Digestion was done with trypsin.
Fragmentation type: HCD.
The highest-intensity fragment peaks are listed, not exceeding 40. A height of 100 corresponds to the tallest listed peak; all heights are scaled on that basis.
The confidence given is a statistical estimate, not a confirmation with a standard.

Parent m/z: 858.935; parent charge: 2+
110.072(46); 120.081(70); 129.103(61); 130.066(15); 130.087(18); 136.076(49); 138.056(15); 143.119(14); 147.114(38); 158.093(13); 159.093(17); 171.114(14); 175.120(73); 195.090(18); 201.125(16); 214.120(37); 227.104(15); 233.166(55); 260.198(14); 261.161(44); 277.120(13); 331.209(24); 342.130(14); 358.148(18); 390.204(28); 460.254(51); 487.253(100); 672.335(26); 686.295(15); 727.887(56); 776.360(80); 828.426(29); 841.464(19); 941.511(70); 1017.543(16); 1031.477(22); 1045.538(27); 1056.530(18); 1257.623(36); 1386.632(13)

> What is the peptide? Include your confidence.
#1 FDREIDIGVPDEVGR, 99%

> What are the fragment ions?
F immonium: 120.081
internal IG-CO: 143.119
y1-NH3: 158.093
internal IG: 171.114
y1: 175.120
y3: 331.209
internal PDE: 342.130
y4: 460.254
y6: 672.335
y13++: 727.887
b6: 776.360
y8: 828.426
y9: 941.511
a9: 1017.543
b9: 1045.538
y10: 1056.530
b11: 1257.623

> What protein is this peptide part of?
Uncharacterized protein (CFC21_051143, A0A9R1G704), residues 376 to 390 (other genes whose proteins hold it: 29).

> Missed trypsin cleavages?
1 left uncut: after R3.

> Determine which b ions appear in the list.
b6, b9 and b11.